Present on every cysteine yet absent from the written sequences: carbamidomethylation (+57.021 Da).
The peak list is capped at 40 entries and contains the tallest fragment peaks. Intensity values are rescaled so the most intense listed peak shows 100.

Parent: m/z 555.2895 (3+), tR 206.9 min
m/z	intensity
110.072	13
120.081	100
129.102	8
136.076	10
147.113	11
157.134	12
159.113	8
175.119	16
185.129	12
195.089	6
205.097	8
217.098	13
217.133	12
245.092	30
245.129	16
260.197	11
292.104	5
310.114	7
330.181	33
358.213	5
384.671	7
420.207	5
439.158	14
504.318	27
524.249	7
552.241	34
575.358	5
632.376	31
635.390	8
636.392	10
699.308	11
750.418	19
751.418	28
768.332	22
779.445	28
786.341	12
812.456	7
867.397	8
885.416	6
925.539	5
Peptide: HGDELFSVFGAPFLK
Confidence: confident, 99%
Modifications: none
Protein match: Liver carboxylesterase 1 (CES1, P23141)
Location: 468-482
Taxon: Homo sapiens
Precursor neutral mass: 1662.847 Da
Fragment assignments:
* 110.07 = imm H
* 120.08 = imm F
* 129.10 = y1-H2O
* 147.11 = y1
* 195.09 = b2
* 205.10 = int. FG
* 217.13 = int. PF-CO
* 245.13 = int. PF
* 260.20 = y2
* 292.10 = b3-H2O
* 310.11 = b3
* 358.21 = int. PFL
* 384.67 = b7-H2O++
* 439.16 = b4
* 504.32 = y4
* 524.25 = a5
* 552.24 = b5
* 575.36 = y5
* 632.38 = y6
* 699.31 = b6
* 768.33 = b7-H2O
* 779.45 = y7
* 786.34 = b7
* 867.40 = b8-H2O
* 885.42 = b8

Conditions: Sample source (organism): Homo sapiens. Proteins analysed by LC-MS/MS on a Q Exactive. Recorded for this sample: method: Q Exactive, LC-MS/MS. Fragment ions were generated by HCD.